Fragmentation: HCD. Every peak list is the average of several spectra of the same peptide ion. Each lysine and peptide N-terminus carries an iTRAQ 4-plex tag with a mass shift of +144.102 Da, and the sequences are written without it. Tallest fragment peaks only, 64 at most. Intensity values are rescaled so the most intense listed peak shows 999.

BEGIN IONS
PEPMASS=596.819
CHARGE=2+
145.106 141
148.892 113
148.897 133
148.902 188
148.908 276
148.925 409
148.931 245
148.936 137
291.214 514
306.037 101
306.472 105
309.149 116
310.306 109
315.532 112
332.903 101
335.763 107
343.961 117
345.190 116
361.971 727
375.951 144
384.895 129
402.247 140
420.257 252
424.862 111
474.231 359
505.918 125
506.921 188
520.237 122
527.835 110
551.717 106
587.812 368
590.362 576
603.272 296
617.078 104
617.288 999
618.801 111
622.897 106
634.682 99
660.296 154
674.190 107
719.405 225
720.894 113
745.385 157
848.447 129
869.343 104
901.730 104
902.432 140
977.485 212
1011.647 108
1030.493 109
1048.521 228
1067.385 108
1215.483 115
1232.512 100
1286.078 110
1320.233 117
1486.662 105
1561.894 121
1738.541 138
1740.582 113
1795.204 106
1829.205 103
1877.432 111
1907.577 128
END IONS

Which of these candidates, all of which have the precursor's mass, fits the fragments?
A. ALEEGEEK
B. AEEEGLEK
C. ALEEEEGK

Option: B; peptide: AEEEGLEK. Matched fragment ions of the b and y series: 4 for A, 10 for B and 3 for C.

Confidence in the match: confident, 99%
Fragment ions:
tag ion: 145.106
y1: 291.214
b2: 345.190
y2-18: 402.247
y2: 420.257
b3: 474.231
precursor-18(2+): 587.812
y4: 590.362
b4: 603.272
b5: 660.296
y5: 719.405
y6: 848.447
y7: 977.485